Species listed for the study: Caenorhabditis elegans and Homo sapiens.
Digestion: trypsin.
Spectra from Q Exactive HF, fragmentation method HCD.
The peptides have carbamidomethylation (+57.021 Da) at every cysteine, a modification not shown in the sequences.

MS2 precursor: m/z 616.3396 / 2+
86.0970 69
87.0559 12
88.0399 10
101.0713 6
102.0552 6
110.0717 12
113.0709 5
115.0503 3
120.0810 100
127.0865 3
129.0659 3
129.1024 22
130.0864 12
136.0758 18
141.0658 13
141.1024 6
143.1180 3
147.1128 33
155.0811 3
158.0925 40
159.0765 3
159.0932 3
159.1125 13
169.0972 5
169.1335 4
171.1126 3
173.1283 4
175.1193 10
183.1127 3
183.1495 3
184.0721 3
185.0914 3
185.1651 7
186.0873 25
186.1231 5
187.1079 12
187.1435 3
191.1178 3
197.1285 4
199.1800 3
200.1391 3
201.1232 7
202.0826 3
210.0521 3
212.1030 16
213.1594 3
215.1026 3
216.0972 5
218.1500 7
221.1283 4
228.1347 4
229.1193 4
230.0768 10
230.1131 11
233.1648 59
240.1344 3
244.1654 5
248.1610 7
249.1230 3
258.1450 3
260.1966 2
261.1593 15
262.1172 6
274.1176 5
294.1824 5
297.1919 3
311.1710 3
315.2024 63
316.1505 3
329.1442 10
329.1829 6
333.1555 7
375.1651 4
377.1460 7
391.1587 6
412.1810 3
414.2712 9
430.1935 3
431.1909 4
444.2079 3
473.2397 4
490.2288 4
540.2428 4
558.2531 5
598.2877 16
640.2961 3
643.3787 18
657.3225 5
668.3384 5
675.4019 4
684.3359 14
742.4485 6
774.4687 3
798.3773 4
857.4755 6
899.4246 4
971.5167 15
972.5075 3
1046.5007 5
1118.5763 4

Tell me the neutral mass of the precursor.
Mass (neutral) 1230.665 Da, computed as (m/z − 1.00728) × 2.

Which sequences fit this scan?
  LFNDVTQVPAK (prob. 99%)

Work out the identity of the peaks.
m/z 120.0810: imm F
m/z 86.0970: imm L/I
m/z 315.2024: y_3
m/z 233.1648: a_2
m/z 147.1128: y_1
m/z 129.1024: y_1-H2O
m/z 643.3787: y_6
m/z 212.1030: int TQ-H2O
m/z 261.1593: b_2
m/z 971.5167: y_9
m/z 130.0864: y_1-NH3
m/z 187.1079: int DV-CO
m/z 87.0559: imm N
m/z 230.1131: int TQ
m/z 329.1442: int NDV
m/z 230.0768: int ND
m/z 88.0399: imm D
m/z 414.2712: y_4
m/z 218.1500: y_2
m/z 377.1460: int FND
m/z 201.1232: y_2-NH3
m/z 742.4485: y_7
m/z 329.1829: int VTQ
m/z 101.0713: imm Q
m/z 141.1024: int PA-CO
m/z 262.1172: int FN
m/z 857.4755: y_8
m/z 169.0972: int PA
m/z 228.1347: int QV
m/z 490.2288: b_4
m/z 169.1335: int VP-CO
m/z 197.1285: int VP
m/z 1118.5763: y_10
m/z 311.1710: int VTQ-H2O
m/z 430.1935: int NDVT
m/z 316.1505: int DVT
m/z 297.1919: y_3-H2O
m/z 200.1391: y_2-H2O
m/z 202.0826: int ND-CO
m/z 444.2079: int DVTQ
m/z 215.1026: int DV